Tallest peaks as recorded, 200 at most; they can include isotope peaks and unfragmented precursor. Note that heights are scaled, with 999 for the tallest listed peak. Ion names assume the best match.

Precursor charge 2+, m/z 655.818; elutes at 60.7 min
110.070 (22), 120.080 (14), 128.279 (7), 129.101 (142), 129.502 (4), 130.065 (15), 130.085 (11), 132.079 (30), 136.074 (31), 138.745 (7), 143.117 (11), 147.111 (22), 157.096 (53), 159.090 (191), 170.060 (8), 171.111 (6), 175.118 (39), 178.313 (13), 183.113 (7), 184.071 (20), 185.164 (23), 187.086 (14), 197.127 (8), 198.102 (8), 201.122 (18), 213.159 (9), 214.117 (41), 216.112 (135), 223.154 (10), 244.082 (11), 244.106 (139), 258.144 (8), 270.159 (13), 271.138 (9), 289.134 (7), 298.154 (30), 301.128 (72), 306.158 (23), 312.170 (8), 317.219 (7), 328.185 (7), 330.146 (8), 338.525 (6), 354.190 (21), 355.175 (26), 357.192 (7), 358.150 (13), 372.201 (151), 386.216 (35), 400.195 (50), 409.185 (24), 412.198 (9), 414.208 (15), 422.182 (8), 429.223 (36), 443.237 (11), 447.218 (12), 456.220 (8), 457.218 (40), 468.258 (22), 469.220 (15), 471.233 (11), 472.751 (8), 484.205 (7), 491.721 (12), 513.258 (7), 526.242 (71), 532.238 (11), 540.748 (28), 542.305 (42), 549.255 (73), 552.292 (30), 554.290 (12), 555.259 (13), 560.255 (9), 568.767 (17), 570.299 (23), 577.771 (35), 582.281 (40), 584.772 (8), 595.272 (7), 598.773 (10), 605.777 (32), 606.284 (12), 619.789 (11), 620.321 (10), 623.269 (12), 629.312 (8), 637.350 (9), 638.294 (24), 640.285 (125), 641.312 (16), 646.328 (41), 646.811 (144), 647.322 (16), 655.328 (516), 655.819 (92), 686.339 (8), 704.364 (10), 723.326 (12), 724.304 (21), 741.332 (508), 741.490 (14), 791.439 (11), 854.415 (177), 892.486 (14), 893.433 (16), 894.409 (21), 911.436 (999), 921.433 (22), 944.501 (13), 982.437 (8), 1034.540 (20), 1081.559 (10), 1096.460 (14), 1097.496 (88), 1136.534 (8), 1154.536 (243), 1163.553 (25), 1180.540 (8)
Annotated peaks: 175.118 -> y(1) +R | 306.158 -> y(2) +M | 469.220 -> y(3) +Y | 526.242 -> y(4) +G | 640.285 -> y(5) +N | 741.332 -> y(6) +T | 854.415 -> y(7) +I | 911.436 -> y(8) +G | 456.220 -> y(8)(2+) | 549.255 -> y(9)(2+) +W | 1154.536 -> y(10) +G | 577.771 -> y(10)(2+) | 157.096 -> b(2) +GV | 214.117 -> b(3) +G | 400.195 -> b(4) +W | 457.218 -> b(5) +G | 570.299 -> b(6) +I | 289.134 -> y(2)-NH3 | 723.326 -> y(6)-H2O | 724.304 -> y(6)-NH3 | 893.433 -> y(8)-H2O | 894.409 -> y(8)-NH3 | 447.218 -> y(8)-H2O(2+) | 540.748 -> y(9)-NH3(2+) | 568.767 -> y(10)-H2O(2+) | 552.292 -> b(6)-H2O | 129.101 -> a(2) | 372.201 -> a(4) | 429.223 -> a(5) | 542.305 -> a(6) | 646.811 -> parent-H2O(2+) | 655.819 -> parent(2+) | 143.117 -> int(GI-CO) | 171.111 -> int(GI) | 216.112 -> int(GW-CO) | 244.106 -> int(GW) | 301.128 -> int(GWG) | 357.192 -> int(WGI) | 136.074 -> imm(Y) | 159.090 -> imm(W)
Peptide call: GVGWGITNGYMR (99%)
Molecular formula: C58H87N17O16S
Theoretical neutral mass: 1309.6237 Da
Bonds covered: 10 of 11
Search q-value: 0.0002
Observed mass: 1309.621 Da
Stretches of unproven order: G1-V2

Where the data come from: The study's record names Yarrowia lipolytica and Rhodotorula toruloides. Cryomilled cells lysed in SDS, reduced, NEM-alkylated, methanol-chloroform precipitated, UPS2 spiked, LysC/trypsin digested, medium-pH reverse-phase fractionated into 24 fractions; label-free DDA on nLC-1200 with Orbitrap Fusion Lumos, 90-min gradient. Conditions of this sample: strain: IFO0880; material: cells; method: label-free data-dependent acquisition, Orbitrap Fusion Lumos. The proteins had been digested by trypsin. MS/MS fragmentation: HCD.